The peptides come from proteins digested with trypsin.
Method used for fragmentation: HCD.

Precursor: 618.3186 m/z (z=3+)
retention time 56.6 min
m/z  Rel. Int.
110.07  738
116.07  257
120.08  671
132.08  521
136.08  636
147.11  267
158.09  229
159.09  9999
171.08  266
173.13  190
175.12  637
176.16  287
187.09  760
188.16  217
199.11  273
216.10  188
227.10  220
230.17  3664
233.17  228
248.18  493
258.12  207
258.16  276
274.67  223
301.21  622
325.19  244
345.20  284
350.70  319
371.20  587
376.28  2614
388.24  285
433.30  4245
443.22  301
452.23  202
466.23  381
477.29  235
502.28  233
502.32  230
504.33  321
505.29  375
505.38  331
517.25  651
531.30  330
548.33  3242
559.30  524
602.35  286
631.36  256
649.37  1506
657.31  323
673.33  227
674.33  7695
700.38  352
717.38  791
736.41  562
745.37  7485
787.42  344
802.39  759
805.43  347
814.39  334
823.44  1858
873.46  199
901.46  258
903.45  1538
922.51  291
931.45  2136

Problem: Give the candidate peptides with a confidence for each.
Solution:
- [+229.1629]-ASNGDAWVSSTDGK[+229.1629] (very high)

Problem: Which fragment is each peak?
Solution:
| m/z | ion |
|---|---|
| 376.28 | y1 |
| 433.30 | y2 |
| 548.33 | y3 |
| 274.67 | y3(2+) |
| 649.37 | y4 |
| 325.19 | y4(2+) |
| 736.41 | y5 |
| 823.44 | y6 |
| 922.51 | y7 |
| 301.21 | b1 |
| 388.24 | b2 |
| 502.28 | b3 |
| 559.30 | b4 |
| 674.33 | b5 |
| 745.37 | b6 |
| 931.45 | b7 |
| 531.30 | y3-17 |
| 631.36 | y4-18 |
| 805.43 | y6-18 |
| 657.31 | b5-17 |
| 717.38 | a6 |
| 903.45 | a7 |
| 258.12 | int(AW) |
| 159.09 | immonium W |
| 230.17 | intact tag |

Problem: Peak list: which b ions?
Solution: b1, b2, b3, b4, b5, b6 and b7.

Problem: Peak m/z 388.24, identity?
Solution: m/z 388.24 is b2: the first 2 residues (AS), charge 1+.

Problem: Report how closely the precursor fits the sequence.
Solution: The theoretical m/z is 618.3196, which gives an error of -1.6 ppm.

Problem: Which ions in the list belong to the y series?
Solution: y1, y2, y3, y4, y5, y6 and y7.